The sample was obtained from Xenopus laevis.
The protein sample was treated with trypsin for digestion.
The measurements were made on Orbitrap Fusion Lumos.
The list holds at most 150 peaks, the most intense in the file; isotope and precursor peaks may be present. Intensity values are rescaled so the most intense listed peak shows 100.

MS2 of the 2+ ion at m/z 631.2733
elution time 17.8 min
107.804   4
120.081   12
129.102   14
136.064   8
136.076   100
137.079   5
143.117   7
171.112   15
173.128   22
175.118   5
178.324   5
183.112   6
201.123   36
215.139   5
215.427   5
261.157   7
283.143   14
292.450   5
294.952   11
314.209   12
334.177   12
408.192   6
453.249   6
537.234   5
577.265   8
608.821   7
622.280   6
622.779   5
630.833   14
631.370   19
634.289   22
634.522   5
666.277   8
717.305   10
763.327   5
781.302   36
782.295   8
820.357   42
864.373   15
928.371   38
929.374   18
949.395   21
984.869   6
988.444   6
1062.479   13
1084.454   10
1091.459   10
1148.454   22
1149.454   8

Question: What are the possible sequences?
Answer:
- LGYFDEEM(ox)NK (confidence 99%)

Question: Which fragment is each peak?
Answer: imm(Y) = 136.076; y7 = 928.371; y6 = 781.302; y9 = 1148.454; y7 isotope = 929.374; y7-CH4SO = 864.373; b2 = 171.112; y1-H2O = 129.102; imm(F) = 120.081; b3 = 334.177; y6-CH4SO = 717.305; y9-CH4SO = 1084.454; y9 isotope = 1149.454; y5 = 666.277; a2 = 143.117; y2 = 261.157; y3 = 408.192; y4 = 537.234; imm(Y) isotope = 137.079
Likely co-fragmented peptide: SLLEGEGSSGGGGR (2+), giving y1 = 175.118; b2 = 201.123; b3 = 314.209; y7 = 577.265; y8 = 634.289; y10 = 820.357; y11 = 949.395; y12 = 1062.479